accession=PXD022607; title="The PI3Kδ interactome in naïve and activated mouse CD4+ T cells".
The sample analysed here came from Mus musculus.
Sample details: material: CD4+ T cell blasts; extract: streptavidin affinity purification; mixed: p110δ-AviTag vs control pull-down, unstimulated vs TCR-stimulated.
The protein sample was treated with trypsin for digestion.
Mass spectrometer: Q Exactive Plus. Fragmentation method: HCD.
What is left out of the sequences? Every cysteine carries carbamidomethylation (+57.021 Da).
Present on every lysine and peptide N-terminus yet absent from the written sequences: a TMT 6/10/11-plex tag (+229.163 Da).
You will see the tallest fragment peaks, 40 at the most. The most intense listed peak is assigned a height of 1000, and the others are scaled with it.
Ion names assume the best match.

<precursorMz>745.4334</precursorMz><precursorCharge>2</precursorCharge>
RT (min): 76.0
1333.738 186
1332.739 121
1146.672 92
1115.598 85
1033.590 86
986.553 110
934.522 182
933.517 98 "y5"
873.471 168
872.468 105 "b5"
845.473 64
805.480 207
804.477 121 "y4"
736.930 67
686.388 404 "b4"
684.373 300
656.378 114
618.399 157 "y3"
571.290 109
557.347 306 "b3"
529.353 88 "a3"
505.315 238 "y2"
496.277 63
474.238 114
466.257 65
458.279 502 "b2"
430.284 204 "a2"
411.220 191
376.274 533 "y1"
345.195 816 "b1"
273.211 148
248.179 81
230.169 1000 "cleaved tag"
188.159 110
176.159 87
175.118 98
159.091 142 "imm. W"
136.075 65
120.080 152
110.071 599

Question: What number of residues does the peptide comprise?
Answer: 8 residues in total.

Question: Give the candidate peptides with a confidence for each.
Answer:
- DLVEWLEK (prob. 0.99)

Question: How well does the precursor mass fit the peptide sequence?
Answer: Referenced to the computed m/z of 745.4370, the error is -4.8 ppm.

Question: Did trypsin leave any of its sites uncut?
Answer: Count: 0.

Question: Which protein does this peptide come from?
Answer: Acetyl-CoA carboxylase 1 (Acaca, Q5SWU9), residues 2268 to 2275.

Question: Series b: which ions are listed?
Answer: b1, b2, b3, b4 and b5.